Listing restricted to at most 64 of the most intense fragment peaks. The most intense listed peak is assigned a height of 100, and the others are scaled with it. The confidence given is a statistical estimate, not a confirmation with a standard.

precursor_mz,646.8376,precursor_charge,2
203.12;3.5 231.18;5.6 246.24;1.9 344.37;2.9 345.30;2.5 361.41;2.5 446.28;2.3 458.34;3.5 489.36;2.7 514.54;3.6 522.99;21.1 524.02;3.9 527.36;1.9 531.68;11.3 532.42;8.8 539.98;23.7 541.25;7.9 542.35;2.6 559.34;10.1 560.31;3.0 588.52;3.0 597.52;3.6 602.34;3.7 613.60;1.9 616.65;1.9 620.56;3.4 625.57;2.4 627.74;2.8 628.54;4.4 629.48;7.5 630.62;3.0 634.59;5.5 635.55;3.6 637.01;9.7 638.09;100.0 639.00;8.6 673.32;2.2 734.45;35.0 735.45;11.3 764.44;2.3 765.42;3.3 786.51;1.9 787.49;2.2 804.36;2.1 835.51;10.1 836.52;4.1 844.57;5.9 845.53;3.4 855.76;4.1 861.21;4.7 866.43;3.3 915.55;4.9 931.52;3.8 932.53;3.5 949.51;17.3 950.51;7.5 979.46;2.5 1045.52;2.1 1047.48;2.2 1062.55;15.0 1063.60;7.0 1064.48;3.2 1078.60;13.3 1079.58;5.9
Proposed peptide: VMINTPEYVAR
Estimated probability: 0.99
Competing matches: none in contention
Modified residues: none
Formula: C57H93N15O17S
Calculated mass: 1291.6595 Da
Backbone bonds with an ion: 6 of 10
Measured neutral mass: 1291.661 Da
Peaks accounted for: 638.09: parent-H2O^2+ | 734.45: y6 | 522.99: y9-H2O^2+ | 949.51: y8 | 1062.55: y9 | 735.45: y6 M+1 | 531.68: y9^2+ | 835.51: y7 | 559.34: b5 | 541.25: b5-H2O | 950.51: y8 M+1 | 1063.60: y9 M+1 | 231.18: b2 | 836.52: y7 M+1 | 458.34: b4 | 203.12: a2 | 560.31: b5 M+1 | 344.37: b3 | 345.30: y3 | 1047.48: b9 | 1045.52: y9-NH3 | 246.24: y2

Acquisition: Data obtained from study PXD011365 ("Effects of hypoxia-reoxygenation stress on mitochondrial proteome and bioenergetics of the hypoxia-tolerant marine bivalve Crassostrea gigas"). The sample originates from Magallana gigas. Sample conditions: material: gill mitochondria; extract: phosphoprotein-enriched mitochondrial proteins. Proteolysis: trypsin. Fragment tolerance: 0.5 m/z.